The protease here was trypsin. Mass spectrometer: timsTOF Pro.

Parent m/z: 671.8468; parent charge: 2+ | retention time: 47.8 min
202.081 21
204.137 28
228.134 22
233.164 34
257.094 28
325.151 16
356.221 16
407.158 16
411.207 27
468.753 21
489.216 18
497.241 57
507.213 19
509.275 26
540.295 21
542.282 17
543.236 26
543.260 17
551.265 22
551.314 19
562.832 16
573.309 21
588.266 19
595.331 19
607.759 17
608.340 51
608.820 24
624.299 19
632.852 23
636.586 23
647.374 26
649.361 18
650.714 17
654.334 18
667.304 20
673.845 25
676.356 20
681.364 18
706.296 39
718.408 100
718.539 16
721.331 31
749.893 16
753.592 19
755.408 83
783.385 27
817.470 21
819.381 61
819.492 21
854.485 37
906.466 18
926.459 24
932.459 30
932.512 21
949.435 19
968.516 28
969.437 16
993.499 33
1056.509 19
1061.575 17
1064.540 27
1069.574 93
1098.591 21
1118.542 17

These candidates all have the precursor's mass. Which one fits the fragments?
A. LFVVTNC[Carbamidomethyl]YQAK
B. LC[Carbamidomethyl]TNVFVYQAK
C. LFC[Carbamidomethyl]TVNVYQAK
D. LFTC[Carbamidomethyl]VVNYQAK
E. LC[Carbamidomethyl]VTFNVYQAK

Candidate B. The counts of b and y ions that match are 1 for A, 7 for B, 2 for C, 1 for D and 3 for E.

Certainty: 99%
Peaks accounted for: 509.275 = y(4), 608.340 = y(5), 755.408 = y(6), 854.485 = y(7), 968.516 = y(8), 1069.574 = y(9), 489.216 = b(4)